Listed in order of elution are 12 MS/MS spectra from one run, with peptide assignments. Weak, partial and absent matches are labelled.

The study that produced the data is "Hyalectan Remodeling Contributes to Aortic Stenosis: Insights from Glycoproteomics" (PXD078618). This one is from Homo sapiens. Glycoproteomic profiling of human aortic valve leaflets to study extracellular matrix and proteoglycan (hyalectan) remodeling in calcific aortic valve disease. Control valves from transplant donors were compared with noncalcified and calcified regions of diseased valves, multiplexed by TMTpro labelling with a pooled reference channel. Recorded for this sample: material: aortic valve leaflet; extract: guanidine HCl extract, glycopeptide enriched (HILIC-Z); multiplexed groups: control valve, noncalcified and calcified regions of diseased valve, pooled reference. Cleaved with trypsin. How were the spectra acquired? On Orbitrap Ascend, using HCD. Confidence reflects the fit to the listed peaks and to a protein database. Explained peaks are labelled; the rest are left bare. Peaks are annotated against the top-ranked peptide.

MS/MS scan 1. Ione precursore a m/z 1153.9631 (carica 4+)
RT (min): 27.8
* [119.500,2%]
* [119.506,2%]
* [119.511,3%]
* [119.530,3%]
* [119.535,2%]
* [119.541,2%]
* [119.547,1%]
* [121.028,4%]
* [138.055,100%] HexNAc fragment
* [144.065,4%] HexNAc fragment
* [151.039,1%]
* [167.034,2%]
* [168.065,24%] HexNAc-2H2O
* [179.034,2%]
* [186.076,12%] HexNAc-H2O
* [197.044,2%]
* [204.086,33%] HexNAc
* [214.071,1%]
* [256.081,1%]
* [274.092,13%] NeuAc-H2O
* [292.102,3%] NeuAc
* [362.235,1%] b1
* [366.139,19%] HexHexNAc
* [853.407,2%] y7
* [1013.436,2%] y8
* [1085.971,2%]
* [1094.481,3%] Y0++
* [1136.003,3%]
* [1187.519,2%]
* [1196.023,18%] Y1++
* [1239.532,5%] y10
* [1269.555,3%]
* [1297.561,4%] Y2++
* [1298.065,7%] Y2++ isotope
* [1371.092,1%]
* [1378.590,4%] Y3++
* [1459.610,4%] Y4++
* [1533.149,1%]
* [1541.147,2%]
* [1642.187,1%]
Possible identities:
1. [TMTpro]-GPNC[Carbamidomethyl]SEPEC[Carbamidomethyl]PGNC[Carbamidomethyl]HLR with an N-glycan of about 2425 Da, composition not settled (prob. 90%)
Observed mass: 4611.823 Da

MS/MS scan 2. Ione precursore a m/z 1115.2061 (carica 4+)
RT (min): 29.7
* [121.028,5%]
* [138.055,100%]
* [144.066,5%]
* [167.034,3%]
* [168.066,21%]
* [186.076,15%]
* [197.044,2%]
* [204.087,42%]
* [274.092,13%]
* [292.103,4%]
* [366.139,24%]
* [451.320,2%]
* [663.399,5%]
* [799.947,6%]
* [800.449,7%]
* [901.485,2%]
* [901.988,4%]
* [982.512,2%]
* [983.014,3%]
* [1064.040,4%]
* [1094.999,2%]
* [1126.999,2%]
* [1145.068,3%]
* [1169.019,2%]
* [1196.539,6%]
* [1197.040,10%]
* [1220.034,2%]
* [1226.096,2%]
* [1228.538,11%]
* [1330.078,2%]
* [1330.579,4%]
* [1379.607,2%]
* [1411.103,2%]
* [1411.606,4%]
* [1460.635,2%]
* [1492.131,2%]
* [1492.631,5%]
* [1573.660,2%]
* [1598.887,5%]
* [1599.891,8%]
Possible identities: no peptide assigned
Observed mass: 4456.795 Da

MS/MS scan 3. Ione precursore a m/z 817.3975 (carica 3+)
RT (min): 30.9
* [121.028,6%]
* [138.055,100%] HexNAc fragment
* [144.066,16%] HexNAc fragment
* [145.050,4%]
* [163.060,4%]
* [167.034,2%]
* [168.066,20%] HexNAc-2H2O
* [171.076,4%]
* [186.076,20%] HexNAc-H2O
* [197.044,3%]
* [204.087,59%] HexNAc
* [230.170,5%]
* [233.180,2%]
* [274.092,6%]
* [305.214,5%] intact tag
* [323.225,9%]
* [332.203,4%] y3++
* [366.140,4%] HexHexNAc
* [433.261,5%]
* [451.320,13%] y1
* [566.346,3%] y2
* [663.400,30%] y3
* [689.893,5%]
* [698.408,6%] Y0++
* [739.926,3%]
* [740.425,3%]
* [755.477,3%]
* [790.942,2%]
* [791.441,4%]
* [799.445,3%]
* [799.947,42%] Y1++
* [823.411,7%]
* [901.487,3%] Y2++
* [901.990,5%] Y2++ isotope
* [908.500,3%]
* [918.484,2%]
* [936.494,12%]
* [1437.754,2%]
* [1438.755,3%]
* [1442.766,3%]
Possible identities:
1. [TMTpro]-NNSIPDK[TMTpro] carrying about 1054 Da of N-glycan of unsettled composition (prob. 90%)
Observed mass: 2449.171 Da

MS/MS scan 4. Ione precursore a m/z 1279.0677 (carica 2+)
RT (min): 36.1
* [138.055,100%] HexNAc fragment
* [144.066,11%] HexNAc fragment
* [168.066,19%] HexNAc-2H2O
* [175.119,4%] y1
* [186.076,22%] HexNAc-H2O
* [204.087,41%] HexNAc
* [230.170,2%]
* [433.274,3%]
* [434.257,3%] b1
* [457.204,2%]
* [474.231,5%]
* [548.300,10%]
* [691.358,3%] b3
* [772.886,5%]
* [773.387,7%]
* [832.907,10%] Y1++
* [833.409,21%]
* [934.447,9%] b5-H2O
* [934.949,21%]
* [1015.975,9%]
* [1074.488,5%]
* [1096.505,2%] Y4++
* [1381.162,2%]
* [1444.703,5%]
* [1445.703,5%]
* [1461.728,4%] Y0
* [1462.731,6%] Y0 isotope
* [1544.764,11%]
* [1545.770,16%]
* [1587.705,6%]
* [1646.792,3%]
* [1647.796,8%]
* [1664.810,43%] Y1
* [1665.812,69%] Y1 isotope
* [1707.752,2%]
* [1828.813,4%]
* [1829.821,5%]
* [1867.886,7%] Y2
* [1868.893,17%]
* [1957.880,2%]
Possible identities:
1. [TMTpro]-EEQFN[Glycan:HexNAc3Hex3]STFR (prob. 90%)
Chemical formula: C100[13C]7H166N18[15N]2O51
Taxon: Homo sapiens
Observed mass: 2556.121 Da

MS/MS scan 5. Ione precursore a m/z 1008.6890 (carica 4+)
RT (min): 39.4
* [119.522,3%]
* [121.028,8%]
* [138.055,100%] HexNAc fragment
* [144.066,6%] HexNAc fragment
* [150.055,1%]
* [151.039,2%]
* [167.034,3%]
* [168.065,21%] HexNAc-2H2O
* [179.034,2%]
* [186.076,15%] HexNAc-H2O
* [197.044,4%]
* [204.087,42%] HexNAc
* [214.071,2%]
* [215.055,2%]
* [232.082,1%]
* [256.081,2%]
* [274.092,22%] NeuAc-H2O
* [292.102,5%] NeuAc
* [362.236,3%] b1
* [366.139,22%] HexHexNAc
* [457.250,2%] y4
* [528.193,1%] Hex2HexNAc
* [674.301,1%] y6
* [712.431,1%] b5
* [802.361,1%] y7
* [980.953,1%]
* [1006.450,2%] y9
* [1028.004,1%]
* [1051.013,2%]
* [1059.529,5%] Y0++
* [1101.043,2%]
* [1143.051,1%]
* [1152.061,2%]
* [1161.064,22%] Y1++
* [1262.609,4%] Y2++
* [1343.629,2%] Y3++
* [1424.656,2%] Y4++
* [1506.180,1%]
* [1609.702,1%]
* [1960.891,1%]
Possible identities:
1. [TMTpro]-GPPGVN[Glycan:HexNAc4Hex5NeuAc1]GTQGFQGC[Carbamidomethyl]PGQR (prob. 90%)
Chemical formula: C156[13C]7H260N32[15N]2O81S
Taxon: Homo sapiens
Observed mass: 4030.727 Da

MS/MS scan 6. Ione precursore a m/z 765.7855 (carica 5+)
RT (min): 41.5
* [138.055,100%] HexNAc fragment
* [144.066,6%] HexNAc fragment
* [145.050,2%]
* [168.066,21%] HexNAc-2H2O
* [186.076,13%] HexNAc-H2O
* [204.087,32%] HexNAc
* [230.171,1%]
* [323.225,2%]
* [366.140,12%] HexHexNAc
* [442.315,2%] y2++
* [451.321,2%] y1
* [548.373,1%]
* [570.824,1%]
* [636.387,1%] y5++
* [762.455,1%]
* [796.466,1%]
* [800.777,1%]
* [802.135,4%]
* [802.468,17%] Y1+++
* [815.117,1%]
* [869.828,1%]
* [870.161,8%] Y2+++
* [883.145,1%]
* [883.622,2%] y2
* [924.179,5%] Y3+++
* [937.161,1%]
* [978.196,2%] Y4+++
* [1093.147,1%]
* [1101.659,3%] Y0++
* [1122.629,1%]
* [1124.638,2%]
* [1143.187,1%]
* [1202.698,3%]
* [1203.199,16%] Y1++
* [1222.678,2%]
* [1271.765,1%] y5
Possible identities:
1. [TMTpro]-N[Glycan:HexNAc4Hex5]VTAQIC[Carbamidomethyl]IDK[TMTpro]K[TMTpro] (prob. 90%)
Chemical formula: C140[13C]21H273N23[15N]6O72S
Taxon: Homo sapiens
Observed mass: 3823.891 Da

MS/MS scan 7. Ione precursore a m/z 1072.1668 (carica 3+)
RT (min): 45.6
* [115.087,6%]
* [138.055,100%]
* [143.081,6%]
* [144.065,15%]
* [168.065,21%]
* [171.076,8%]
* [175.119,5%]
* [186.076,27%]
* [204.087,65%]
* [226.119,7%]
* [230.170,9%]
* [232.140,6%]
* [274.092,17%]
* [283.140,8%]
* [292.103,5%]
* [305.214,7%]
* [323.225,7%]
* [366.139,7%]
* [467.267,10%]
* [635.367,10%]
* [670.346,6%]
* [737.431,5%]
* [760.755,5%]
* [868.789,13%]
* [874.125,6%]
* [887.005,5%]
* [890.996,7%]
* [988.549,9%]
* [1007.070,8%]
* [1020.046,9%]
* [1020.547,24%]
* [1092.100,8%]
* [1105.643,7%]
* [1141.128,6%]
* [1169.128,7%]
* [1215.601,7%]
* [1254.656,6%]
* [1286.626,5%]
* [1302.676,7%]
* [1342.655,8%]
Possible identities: no confident match
Observed mass: 3213.479 Da

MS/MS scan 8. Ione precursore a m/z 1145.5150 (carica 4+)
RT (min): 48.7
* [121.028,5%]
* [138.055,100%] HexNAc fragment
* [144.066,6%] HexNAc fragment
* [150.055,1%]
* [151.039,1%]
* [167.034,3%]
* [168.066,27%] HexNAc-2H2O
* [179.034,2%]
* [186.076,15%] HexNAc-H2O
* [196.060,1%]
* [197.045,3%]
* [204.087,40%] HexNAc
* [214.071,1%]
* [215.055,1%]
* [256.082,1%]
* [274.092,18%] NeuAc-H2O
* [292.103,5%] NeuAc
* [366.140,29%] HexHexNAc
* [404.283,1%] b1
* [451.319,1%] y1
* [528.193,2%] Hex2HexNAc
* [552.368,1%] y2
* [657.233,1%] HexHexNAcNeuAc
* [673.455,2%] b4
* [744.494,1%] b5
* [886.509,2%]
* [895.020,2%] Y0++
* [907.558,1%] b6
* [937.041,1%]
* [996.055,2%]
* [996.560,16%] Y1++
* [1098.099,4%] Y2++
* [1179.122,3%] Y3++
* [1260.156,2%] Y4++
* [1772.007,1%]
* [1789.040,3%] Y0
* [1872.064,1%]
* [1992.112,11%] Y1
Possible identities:
1. [TMTpro]-VGLVAYSNETK[TMTpro] plus an N-glycan near 2790 Da; its composition is open (prob. 90%)
Observed mass: 4578.031 Da

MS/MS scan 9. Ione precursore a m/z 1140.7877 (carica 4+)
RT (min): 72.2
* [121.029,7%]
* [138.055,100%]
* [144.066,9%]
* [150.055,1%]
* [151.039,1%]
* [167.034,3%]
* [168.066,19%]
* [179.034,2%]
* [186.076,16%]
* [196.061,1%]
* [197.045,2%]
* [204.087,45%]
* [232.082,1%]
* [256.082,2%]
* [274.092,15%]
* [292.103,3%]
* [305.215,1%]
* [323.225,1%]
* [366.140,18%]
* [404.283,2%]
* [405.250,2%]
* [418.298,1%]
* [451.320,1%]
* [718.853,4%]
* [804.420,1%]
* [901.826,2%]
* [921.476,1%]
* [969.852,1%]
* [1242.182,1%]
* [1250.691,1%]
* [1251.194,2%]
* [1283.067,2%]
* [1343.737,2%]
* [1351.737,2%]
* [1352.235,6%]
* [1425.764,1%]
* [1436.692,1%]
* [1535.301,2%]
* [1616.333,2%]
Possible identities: no reliable match
Observed mass: 4559.122 Da

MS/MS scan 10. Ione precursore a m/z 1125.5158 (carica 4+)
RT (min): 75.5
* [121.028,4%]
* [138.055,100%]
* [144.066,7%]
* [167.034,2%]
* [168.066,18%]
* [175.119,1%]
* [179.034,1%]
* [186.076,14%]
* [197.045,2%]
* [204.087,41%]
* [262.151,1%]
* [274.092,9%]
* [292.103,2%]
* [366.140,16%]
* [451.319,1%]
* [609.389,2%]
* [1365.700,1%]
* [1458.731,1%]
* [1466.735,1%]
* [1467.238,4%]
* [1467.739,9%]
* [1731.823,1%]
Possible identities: no confident match
Observed mass: 4498.034 Da

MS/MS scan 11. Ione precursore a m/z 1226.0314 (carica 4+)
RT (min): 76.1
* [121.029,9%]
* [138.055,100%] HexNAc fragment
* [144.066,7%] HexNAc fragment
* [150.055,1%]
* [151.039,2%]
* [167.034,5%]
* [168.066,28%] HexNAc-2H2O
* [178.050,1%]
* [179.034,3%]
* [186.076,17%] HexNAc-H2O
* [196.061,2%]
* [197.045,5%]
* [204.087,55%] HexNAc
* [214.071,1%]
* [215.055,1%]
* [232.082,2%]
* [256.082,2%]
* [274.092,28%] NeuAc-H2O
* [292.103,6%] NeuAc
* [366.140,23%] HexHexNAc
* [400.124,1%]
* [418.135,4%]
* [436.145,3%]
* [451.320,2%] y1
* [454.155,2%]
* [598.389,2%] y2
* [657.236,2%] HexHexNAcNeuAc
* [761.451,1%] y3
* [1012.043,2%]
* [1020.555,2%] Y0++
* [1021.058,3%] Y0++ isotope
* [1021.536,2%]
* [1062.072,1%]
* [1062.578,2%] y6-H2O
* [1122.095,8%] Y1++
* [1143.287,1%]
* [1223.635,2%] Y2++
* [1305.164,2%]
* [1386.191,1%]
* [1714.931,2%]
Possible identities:
1. [TMTpro]-LNAENN[Glycan:HexNAc5Hex6NeuAc3]ATFYFK[TMTpro] (prob. 90%)
Chemical formula: C191[13C]14H320N26[15N]4O105
Taxon: Homo sapiens
Observed mass: 4900.096 Da

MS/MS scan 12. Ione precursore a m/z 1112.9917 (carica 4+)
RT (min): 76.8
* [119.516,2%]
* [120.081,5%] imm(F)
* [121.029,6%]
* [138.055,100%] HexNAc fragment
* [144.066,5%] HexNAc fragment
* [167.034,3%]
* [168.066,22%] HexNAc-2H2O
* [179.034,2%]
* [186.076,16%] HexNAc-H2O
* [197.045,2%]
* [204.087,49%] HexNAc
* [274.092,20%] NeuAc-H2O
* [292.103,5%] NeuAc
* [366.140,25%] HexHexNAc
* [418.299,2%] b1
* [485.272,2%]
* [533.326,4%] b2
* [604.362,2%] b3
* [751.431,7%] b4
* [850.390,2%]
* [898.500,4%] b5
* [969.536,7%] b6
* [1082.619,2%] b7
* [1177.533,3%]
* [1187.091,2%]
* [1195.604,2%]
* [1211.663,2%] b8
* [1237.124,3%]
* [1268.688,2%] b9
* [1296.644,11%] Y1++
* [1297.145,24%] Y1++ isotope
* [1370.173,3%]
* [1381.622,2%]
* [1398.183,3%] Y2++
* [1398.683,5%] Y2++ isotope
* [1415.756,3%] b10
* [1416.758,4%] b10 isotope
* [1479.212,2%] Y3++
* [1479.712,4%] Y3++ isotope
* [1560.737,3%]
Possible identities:
1. [TMTpro]-LDAFFALEGFPTEPNSSSR, glycosylated (about 2060 Da of glycan, composition uncertain) (prob. 90%)
Observed mass: 4447.938 Da